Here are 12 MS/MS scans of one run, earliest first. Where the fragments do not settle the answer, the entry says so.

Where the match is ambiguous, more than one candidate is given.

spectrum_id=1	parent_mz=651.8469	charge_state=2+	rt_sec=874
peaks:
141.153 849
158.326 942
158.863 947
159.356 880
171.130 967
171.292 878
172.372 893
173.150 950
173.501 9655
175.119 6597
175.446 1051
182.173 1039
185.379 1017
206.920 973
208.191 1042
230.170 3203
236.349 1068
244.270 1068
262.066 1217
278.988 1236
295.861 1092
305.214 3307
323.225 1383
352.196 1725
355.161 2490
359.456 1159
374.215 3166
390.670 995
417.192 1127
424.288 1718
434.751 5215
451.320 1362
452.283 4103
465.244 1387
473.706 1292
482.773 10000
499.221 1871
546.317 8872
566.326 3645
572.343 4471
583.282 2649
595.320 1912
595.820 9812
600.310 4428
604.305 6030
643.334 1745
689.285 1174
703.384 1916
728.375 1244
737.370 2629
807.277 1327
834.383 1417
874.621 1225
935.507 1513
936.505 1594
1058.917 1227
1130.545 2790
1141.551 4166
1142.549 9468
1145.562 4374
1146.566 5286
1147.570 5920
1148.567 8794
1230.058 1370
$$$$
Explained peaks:
* 175.119 = y1 +R
* 374.215 = y3 +QA
* 600.310 = y5 +PE
* 737.370 = y6 +H
* 452.283 = b1 +[TMTpro]-F
* 566.326 = b2 +N
* 703.384 = b3 +H
* 465.244 = b5++ +PE
* 583.282 = y5-NH3
* 834.383 = y7-NH3
* 424.288 = a1
* 643.334 = precursor-NH3++
* 305.214 = whole tag
Proposed peptides: {"[TMTpro]-FNHPEQAR": "90%"}
Mods: a TMTpro tag on the N-terminus
Calculated mass: 1301.6801 Da
Backbone bonds with an ion: 5 of 7

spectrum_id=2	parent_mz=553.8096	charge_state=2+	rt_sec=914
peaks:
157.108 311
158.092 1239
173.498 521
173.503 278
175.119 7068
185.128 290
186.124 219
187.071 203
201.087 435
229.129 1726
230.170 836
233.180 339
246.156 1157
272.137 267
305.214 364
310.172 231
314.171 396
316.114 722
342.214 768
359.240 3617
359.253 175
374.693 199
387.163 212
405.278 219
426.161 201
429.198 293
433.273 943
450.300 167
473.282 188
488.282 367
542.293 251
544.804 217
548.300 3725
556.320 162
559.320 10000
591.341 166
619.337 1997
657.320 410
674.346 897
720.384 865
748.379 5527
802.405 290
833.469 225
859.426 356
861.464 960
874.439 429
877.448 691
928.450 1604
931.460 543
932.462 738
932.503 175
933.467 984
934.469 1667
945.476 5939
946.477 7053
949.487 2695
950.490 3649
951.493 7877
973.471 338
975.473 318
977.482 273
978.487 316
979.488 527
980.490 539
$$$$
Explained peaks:
* 175.119 = y1 +R
* 246.156 = y2 +A
* 359.240 = y3 +L
* 488.282 = y4 +E
* 559.320 = y5 +A
* 674.346 = y6 +D
* 433.273 = b2 +[TMTpro]-AG
* 548.300 = b3 +D
* 619.337 = b4 +A
* 748.379 = b5 +E
* 861.464 = b6 +L
* 932.503 = b7 +A
* 157.108 = y1-H2O
* 158.092 = y1-NH3
* 229.129 = y2-NH3
* 342.214 = y3-NH3
* 542.293 = y5-NH3
* 657.320 = y6-NH3
* 405.278 = a2
* 591.341 = a4
* 720.384 = a5
* 833.469 = a6
* 544.804 = precursor-H2O++
* 185.128 = int. LA
* 187.071 = int. DA
* 201.087 = int. AE
* 314.171 = int. AEL
* 316.114 = int. DAE
* 429.198 = int. DAEL
* 305.214 = whole tag
Proposed peptides: {"[TMTpro]-AGDAELAR": "90%"}
Mods: a TMTpro tag on the N-terminus
Calculated mass: 1105.6052 Da
Backbone bonds with an ion: 6 of 7

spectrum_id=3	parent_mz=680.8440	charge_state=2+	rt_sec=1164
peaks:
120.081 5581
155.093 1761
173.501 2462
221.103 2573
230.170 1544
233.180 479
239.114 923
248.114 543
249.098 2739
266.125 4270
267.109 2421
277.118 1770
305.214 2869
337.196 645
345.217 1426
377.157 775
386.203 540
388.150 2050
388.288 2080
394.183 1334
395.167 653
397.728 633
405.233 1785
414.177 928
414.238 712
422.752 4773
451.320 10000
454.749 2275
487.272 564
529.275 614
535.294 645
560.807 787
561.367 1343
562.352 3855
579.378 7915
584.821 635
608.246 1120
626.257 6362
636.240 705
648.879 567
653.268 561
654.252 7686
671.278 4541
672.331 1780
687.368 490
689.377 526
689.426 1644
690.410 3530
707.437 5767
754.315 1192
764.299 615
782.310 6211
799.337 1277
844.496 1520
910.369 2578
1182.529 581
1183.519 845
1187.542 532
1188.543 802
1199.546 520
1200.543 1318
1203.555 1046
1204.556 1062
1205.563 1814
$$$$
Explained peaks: none made
Proposed peptides: no peptide assigned

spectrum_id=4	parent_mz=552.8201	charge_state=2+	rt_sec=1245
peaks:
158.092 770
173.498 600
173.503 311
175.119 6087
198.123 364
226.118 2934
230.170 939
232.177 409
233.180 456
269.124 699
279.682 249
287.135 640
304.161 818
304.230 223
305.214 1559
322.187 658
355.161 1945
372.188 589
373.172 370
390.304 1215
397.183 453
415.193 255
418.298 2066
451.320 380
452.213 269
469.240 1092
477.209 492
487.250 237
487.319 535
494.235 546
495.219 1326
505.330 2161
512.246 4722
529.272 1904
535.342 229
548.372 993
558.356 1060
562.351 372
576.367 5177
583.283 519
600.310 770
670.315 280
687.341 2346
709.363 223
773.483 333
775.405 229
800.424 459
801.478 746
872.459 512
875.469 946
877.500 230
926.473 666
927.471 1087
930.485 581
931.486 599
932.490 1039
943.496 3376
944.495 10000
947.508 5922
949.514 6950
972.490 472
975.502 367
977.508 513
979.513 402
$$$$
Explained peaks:
* 175.119 = y1 +R
* 304.161 = y2 +E
* 529.272 = y4 +PQ
* 600.310 = y5 +A
* 687.341 = y6 +S
* 418.298 = b1 +[TMTpro]-I
* 505.330 = b2 +S
* 576.367 = b3 +A
* 801.478 = b5 +PQ
* 158.092 = y1-NH3
* 287.135 = y2-NH3
* 415.193 = y3-NH3
* 512.246 = y4-NH3
* 583.283 = y5-NH3
* 670.315 = y6-NH3
* 487.319 = b2-H2O
* 558.356 = b3-H2O
* 390.304 = a1
* 548.372 = a3
* 773.483 = a5
* 355.161 = int. PQE
* 305.214 = whole tag
Proposed peptides: {"[TMTpro]-ISAPQER": "70%", "none of these": "30%"}

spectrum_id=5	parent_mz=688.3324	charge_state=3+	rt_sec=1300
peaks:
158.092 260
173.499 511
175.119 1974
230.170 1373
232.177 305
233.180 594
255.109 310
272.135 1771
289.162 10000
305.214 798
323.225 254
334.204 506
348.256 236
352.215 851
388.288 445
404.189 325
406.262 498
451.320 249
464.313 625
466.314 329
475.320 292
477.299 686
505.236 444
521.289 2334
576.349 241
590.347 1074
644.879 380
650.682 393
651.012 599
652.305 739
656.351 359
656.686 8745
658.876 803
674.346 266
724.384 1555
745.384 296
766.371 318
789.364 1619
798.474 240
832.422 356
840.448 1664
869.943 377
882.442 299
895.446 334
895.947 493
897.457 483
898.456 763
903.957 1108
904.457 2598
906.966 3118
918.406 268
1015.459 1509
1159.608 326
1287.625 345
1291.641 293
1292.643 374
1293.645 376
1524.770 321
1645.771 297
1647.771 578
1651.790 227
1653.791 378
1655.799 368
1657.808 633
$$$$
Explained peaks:
* 175.119 = y1 +R
* 674.346 = y6
* 745.384 = y7 +A
* 882.442 = y8 +H
* 766.371 = b4
* 158.092 = y1-NH3
* 305.214 = whole tag
Proposed peptides: {"[TMTpro]-SMQDATQDHAAVEAER": "90%"}
Mods: a TMTpro tag on the N-terminus
Calculated mass: 2061.9710 Da
Backbone bonds with an ion: 5 of 15

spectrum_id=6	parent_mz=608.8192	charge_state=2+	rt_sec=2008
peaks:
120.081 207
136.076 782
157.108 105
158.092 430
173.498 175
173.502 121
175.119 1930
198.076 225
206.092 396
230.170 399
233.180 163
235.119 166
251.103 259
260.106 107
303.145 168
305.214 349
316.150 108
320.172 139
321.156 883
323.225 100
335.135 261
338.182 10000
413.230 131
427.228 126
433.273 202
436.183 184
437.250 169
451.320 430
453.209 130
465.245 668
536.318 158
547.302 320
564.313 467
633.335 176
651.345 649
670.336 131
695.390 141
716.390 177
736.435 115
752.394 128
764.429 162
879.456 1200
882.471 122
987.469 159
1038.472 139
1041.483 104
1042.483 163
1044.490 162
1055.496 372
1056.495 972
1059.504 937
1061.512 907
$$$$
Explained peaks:
* 175.119 = y1 +R
* 338.182 = y2 +Y
* 453.209 = y3 +D
* 752.394 = y6 +VSI
* 465.245 = b1 +[TMTpro]-C[Carbamidomethyl]
* 564.313 = b2 +V
* 651.345 = b3 +S
* 764.429 = b4 +I
* 879.456 = b5 +D
* 157.108 = y1-H2O
* 158.092 = y1-NH3
* 320.172 = y2-H2O
* 321.156 = y2-NH3
* 436.183 = y3-NH3
* 633.335 = b3-H2O
* 437.250 = a1
* 536.318 = a2
* 736.435 = a4
* 316.150 = int. SID
* 136.076 = immonium Y
* 305.214 = whole tag
Proposed peptides: {"[TMTpro]-C[Carbamidomethyl]VSIDYR": "85%", "none of these": "15%"}
Mods: a TMTpro tag on the N-terminus and carbamidomethylation on C1
Calculated mass: 1215.6242 Da
Backbone bonds with an ion: 6 of 6
Species: Rattus norvegicus

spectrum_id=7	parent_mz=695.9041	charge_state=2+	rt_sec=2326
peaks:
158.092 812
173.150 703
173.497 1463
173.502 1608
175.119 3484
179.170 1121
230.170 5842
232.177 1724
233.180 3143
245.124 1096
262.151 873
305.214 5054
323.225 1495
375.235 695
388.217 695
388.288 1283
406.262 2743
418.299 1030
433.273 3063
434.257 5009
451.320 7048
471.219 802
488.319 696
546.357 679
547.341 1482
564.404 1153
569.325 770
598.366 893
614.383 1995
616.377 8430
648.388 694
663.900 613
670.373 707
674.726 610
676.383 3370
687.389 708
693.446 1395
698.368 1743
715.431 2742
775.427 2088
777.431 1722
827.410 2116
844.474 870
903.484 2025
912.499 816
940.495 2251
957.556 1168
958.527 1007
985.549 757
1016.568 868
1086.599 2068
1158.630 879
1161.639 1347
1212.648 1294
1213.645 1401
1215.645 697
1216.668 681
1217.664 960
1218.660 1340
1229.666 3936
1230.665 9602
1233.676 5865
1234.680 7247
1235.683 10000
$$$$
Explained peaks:
* 175.119 = y1 +R
* 262.151 = y2 +S
* 375.235 = y3 +I
* 488.319 = y4 +L
* 616.377 = y5 +Q
* 958.527 = y8 +LND
* 433.273 = b1 +[TMTpro]-Q
* 546.357 = b2 +L
* 775.427 = b4 +ND
* 903.484 = b5 +Q
* 1016.568 = b6 +L
* 158.092 = y1-NH3
* 245.124 = y2-NH3
* 598.366 = y5-H2O
* 687.389 = precursor-NH3++
* 305.214 = whole tag
Proposed peptides: {"[TMTpro]-QLNDQLISR": "95%"}
Mods: a TMTpro tag on the N-terminus
Calculated mass: 1389.7901 Da
Backbone bonds with an ion: 7 of 8
Species: Rattus norvegicus

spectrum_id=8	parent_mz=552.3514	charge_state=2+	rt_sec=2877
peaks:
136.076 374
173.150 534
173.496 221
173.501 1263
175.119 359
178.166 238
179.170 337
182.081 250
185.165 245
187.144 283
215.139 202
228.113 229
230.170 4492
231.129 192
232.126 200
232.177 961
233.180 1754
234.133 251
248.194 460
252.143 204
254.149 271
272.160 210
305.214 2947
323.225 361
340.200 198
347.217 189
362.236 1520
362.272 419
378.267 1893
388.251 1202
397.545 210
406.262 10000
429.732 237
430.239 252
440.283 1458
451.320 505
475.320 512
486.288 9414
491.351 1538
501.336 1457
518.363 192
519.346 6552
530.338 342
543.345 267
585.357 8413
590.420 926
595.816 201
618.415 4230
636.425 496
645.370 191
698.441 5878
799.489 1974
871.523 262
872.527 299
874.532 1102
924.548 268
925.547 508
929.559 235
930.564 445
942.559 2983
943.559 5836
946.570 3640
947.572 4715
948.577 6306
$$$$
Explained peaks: none made
Proposed peptides: none found

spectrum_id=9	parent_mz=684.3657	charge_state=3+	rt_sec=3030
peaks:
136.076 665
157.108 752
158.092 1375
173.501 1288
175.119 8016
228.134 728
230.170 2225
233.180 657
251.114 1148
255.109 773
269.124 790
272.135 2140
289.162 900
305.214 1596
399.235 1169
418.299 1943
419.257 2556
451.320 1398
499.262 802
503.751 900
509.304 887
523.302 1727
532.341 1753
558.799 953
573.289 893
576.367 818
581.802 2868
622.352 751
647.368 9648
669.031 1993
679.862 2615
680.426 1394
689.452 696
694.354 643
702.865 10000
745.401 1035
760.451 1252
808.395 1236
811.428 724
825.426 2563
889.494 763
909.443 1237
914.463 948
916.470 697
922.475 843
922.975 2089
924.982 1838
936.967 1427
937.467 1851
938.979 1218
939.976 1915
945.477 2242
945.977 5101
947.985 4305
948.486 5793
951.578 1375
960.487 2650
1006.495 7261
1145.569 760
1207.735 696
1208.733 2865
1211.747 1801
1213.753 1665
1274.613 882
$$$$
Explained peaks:
* 175.119 = y1 +R
* 702.865 = y11++
* 419.257 = b1 +[TMTpro]-N
* 532.341 = b2 +L
* 647.368 = b3 +D
* 760.451 = b4 +I
* 157.108 = y1-H2O
* 158.092 = y1-NH3
* 1274.613 = y10-NH3
* 694.354 = y11-NH3++
* 305.214 = whole tag
Proposed peptides: {"[TMTpro]-NLDIRC[Carbamidomethyl]IRSLNGC[Carbamidomethyl]R": "50%", "none of these": "50%"}

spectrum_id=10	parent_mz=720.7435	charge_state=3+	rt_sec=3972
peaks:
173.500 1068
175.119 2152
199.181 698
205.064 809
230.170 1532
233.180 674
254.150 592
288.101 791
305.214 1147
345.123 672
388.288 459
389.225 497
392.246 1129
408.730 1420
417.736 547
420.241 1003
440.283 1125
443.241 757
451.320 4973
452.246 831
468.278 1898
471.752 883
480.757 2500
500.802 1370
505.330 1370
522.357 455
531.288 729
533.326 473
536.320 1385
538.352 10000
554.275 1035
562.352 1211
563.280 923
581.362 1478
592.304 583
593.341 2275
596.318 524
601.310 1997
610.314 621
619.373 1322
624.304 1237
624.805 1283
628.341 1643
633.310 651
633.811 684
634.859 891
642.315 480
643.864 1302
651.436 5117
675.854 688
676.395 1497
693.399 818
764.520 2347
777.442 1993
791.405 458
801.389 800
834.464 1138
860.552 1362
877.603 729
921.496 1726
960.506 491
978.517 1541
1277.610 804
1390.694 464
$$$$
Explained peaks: none made
Proposed peptides: none found

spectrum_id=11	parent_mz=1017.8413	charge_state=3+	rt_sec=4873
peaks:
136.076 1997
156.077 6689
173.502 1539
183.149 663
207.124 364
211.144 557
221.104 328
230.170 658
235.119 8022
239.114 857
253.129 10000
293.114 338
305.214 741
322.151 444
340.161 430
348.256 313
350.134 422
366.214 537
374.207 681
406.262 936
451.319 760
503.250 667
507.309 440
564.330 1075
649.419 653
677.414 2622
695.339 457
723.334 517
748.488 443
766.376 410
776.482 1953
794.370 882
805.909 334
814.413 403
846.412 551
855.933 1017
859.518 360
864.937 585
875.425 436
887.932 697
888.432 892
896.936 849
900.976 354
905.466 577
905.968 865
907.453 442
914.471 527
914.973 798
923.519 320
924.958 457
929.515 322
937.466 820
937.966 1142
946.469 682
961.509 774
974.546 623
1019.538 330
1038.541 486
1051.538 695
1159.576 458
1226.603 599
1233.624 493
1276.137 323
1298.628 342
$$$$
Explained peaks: none made
Proposed peptides: not identified

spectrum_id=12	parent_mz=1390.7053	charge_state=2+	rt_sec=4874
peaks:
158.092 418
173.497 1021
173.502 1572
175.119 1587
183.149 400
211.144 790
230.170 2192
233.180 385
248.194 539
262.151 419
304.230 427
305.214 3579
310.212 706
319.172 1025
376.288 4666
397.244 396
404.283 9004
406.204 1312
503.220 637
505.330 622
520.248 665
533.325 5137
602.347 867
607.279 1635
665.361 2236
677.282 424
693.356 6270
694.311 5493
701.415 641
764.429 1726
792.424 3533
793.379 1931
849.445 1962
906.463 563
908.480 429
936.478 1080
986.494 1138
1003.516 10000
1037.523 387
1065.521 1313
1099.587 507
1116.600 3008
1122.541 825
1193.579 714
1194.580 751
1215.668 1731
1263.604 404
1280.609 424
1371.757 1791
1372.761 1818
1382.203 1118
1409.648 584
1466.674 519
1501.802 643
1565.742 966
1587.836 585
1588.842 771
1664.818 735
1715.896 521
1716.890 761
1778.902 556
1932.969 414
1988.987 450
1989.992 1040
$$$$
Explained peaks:
* 175.119 = y1 +R
* 262.151 = y2 +S
* 319.172 = y3 +G
* 406.204 = y4 +S
* 520.248 = y5 +N
* 607.279 = y6 +S
* 694.311 = y7 +S
* 793.379 = y8 +V
* 906.463 = y9 +L
* 1003.516 = y10 +P
* 1116.600 = y11 +L
* 1215.668 = y12 +V
* 1371.757 = y14 +GV
* 1587.836 = y16 +SE
* 1715.896 = y18 +GA
* 1988.987 = y21 +GSE
* 404.283 = b1 +[TMTpro]-V
* 533.325 = b2 +E
* 693.356 = b3 +C[Carbamidomethyl]
* 792.424 = b4 +V
* 849.445 = b5 +G
* 936.478 = b6 +S
* 1065.521 = b7 +E
* 1122.541 = b8 +G
* 1193.579 = b9 +A
* 1280.609 = b10 +S
* 1409.648 = b11 +E
* 1466.674 = b12 +G
* 1565.742 = b13 +V
* 1664.818 = b14 +V
* 158.092 = y1-NH3
* 503.220 = y5-NH3
* 677.282 = y7-NH3
* 986.494 = y10-NH3
* 376.288 = a1
* 505.330 = a2
* 665.361 = a3
* 764.429 = a4
* 908.480 = a6
* 1037.523 = a7
* 1382.203 = precursor-NH3++
* 183.149 = int. LP-CO
* 211.144 = int. LP
* 310.212 = int. VLP
* 397.244 = int. PLVS
* 305.214 = whole tag
* 1194.580 = b9 iso1
* 1372.761 = y14 iso1
* 1588.842 = y16 iso1
* 1716.890 = y18 iso1
* 1989.992 = y21 iso1
Proposed peptides: {"[TMTpro]-VEC[Carbamidomethyl]VGSEGASEGVVLPLVSSNSGSR": "99%"}
Mods: a TMTpro tag on the N-terminus and carbamidomethylation on C3
Calculated mass: 2779.3983 Da
Backbone bonds with an ion: 24 of 24
Species: Rattus norvegicus

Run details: The sample derives from Rattus norvegicus. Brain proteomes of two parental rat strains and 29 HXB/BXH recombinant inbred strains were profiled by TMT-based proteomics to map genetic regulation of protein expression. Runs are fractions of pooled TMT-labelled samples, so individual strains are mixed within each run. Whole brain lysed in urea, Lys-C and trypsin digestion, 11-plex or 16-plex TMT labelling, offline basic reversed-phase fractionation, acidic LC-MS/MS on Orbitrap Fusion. Sample conditions: material: whole brain. The digestion used trypsin. For these measurements the instrument was Orbitrap Fusion and fragmentation was done by HCD.